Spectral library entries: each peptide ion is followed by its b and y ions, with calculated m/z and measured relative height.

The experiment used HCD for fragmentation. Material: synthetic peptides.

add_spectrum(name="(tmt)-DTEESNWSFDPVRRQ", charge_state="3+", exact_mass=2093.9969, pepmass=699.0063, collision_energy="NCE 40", mzs=np.array([147.076,230.143,279.677,303.178,328.204,345.197,446.245,575.287,655.400,704.330,791.362,875.911,905.405,1440.612]), intensities=np.array([0.01,0.01,0.01,0.06,1.00,0.08,0.05,0.11,0.18,0.11,0.07,0.02,0.10,0.01]), ann=["y1+","y3++","y4++","y2+","y5++","b1+","b2+","b3+","y5+","b4+","b5+","y14++","b6+","b10+"])

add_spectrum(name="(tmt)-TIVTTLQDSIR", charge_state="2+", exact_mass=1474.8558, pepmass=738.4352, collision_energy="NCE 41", mzs=np.array([175.119,288.203,331.218,375.235,444.302,490.262,543.370,618.321,644.418,731.405,745.466,832.452,858.550,933.500,986.608,1032.568,1101.635,1145.652]), intensities=np.array([0.82,0.08,0.67,1.00,0.51,0.10,0.36,0.04,0.24,0.08,0.32,0.08,0.10,0.13,0.05,0.18,0.11,0.18]), ann=["y1+","y2+","b1+","y3+","b2+","y4+","b3+","y5+","b4+","y6+","b5+","y7+","b6+","y8+","b7+","y9+","b8+","y10+"])

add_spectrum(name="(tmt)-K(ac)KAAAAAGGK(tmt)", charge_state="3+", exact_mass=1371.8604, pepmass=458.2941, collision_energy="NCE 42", mzs=np.array([264.689,300.208,335.726,371.245,376.276,433.297,490.319,528.371,561.356,632.393,670.445,703.430,774.467]), intensities=np.array([0.15,0.91,0.14,0.08,0.32,0.38,1.00,0.25,0.48,0.29,0.11,0.10,0.04]), ann=["b2++","b3++","b4++","b5++","y1+","y2+","y3+","b2+","y4+","y5+","b4+","y6+","y7+"])

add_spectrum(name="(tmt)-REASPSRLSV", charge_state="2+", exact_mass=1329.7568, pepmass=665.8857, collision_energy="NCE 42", mzs=np.array([118.086,205.118,385.722,386.271,429.238,474.303,507.288,515.314,563.830,586.351,607.346,658.388,673.383,745.420,816.457,857.468,945.500]), intensities=np.array([0.14,0.45,0.09,0.55,0.14,0.09,1.00,0.18,0.18,0.23,0.68,0.23,0.09,0.14,0.41,0.14,0.50]), ann=["y1+","y2+","b5++","b1+","b6++","y4+","b7++","b2+","b8++","b3+","b9++","y6+","b4+","y7+","y8+","b6+","y9+"])

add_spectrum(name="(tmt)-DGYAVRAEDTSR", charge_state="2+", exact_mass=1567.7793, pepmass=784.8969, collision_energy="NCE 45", mzs=np.array([175.119,262.151,345.197,363.199,402.219,446.248,478.226,546.288,565.282,603.801,607.268,612.802,636.319,678.305,735.387,891.489,1091.568,1206.595]), intensities=np.array([0.83,0.13,0.49,1.00,0.24,0.05,0.13,0.06,0.46,0.22,0.05,0.15,0.70,0.15,0.19,0.02,0.03,0.05]), ann=["y1+","y2+","b1+","y3+","b2+","b6++","y4+","b8++","b3+","b9++","y5+","y11++","b4+","y6+","b5+","b6+","b8+","b9+"])

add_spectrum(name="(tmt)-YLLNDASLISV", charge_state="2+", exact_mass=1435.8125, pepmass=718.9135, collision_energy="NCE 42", mzs=np.array([118.086,205.118,393.234,506.318,619.402,733.445,848.472,919.509,1006.541,1119.625]), intensities=np.array([0.07,0.22,0.39,0.99,0.74,0.37,1.00,0.38,0.61,0.03]), ann=["y1+","y2+","b1+","b2+","b3+","b4+","b5+","b6+","b7+","b8+"])

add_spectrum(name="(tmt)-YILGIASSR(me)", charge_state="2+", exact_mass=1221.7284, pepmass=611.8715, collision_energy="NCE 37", mzs=np.array([189.135,276.167,363.199,393.234,434.236,506.318,547.320,604.341,619.402,676.423,717.425,789.507,830.509,860.544,947.576,1034.608]), intensities=np.array([0.65,0.07,0.05,1.00,0.12,0.60,0.08,0.50,0.34,0.69,0.49,0.37,0.47,0.26,0.12,0.05]), ann=["y1+","y2+","y3+","b1+","y4+","b2+","y5+","y6+","b3+","b4+","y7+","b5+","y8+","b6+","b7+","b8+"])